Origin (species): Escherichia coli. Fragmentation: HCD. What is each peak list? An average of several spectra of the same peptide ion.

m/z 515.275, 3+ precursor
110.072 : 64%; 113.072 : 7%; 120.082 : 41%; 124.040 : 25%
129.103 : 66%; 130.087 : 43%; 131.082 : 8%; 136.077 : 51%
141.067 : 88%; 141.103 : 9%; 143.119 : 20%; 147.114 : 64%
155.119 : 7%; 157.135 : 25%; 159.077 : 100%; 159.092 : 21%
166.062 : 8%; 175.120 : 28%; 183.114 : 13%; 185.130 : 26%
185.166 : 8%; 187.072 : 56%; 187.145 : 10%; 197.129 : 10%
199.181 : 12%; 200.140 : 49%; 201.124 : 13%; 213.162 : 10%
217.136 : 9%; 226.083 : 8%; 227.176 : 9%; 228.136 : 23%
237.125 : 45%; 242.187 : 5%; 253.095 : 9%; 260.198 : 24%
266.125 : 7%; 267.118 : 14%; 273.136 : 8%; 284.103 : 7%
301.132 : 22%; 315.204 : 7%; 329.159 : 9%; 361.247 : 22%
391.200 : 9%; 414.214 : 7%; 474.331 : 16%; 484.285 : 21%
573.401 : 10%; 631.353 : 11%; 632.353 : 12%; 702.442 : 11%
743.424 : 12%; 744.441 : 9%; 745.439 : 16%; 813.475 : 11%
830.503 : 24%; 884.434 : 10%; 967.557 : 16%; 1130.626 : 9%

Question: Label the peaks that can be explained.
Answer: 159.08 is a2, 129.10 is y1-18, 147.11 is y1, 110.07 is H immonium, 187.07 is b2, 136.08 is Y immonium, 200.14 is internal-NL-28, 130.09 is y1-17, 830.50 is y7, 260.20 is y2, 228.14 is internal-NL, 301.13 is internal-YH, 361.25 is y3, 484.29 is y8(2+), 474.33 is y4, 967.56 is y8, 702.44 is y6, 813.48 is y7-17, 573.40 is y5, 213.16 is internal-VL, 391.20 is internal-NLY, 1130.63 is y9, 273.14 is internal-YH-28, 185.17 is internal-VL-28, 414.21 is internal-LYH, 266.13 is internal-HQ, 242.19 is y2-18

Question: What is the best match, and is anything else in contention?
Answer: GENLYHQEVLTLK
Posterior probability: 99%

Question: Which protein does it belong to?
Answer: Type I restriction enzyme EcoKI endonuclease subunit (hsdR, P08956), residues 139 to 151.

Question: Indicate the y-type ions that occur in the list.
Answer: y1, y2, y3, y4, y5, y6, y7, y8 and y9.